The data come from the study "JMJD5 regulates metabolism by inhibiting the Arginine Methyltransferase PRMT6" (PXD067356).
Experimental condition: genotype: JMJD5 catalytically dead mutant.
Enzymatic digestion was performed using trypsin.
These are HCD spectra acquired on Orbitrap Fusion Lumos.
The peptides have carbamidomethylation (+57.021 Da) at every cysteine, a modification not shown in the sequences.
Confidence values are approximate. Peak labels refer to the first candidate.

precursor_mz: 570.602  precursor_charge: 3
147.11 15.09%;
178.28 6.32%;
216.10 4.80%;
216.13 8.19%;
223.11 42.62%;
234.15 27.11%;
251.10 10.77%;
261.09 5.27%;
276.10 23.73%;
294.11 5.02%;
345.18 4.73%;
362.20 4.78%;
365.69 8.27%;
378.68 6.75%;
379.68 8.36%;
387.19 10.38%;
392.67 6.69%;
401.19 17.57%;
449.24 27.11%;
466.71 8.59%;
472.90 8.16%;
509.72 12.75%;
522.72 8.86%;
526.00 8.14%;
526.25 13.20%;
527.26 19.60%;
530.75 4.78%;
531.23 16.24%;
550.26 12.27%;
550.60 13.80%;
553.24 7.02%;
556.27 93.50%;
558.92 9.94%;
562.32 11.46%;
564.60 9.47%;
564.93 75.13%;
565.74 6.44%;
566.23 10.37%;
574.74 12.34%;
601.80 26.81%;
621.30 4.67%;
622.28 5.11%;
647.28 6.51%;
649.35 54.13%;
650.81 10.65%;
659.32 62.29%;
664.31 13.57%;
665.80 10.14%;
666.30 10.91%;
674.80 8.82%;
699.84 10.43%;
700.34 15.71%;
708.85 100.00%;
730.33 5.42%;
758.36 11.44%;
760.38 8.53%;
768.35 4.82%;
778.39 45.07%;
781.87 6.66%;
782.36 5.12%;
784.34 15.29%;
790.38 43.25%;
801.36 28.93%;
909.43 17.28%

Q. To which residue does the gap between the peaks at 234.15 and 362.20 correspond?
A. Observed difference: 128.05. Matching residue: glutamine (Q). Residue mass: 128.06.

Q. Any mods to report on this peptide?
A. Modified: yes (carbamylation on the N-terminus).

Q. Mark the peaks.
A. 147.11 = y1, 234.15 = y2, 362.20 = y3, 449.24 = y4, 562.32 = y5, 649.35 = y6, 778.39 = y7, 909.43 = y8, 601.80 = y10^2+, 659.32 = y11^2+, 708.85 = y12^2+, 472.90 = y12^3+, 790.38 = y13^2+, 527.26 = y13^3+, 294.11 = b2, 664.31 = b5, 801.36 = b6, 401.19 = b6^2+, 466.71 = b7^2+, 531.23 = b8^2+, 574.74 = b9^2+, 674.80 = b11^2+, 216.13 = y2-H2O, 345.18 = y3-NH3, 760.38 = y7-H2O, 650.81 = y11-NH3^2+, 699.84 = y12-H2O^2+, 700.34 = y12-NH3^2+, 781.87 = y13-NH3^2+, 276.10 = b2-H2O, 647.28 = b5-NH3, 784.34 = b6-NH3, 392.67 = b6-NH3^2+, 522.72 = b8-NH3^2+, 565.74 = b9-H2O^2+, 566.23 = b9-NH3^2+, 622.28 = b10-H2O^2+, 665.80 = b11-H2O^2+, 730.33 = b12-NH3^2+, 564.60 = parent-H2O^3+, 564.93 = parent-NH3^3+, 216.10 = int. SQ, 261.09 = int. ME, 666.30 = b11-H2O^2+ 13C

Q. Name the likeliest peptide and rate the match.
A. [+43.0058]-SYVDRHMESLSQSK (90%)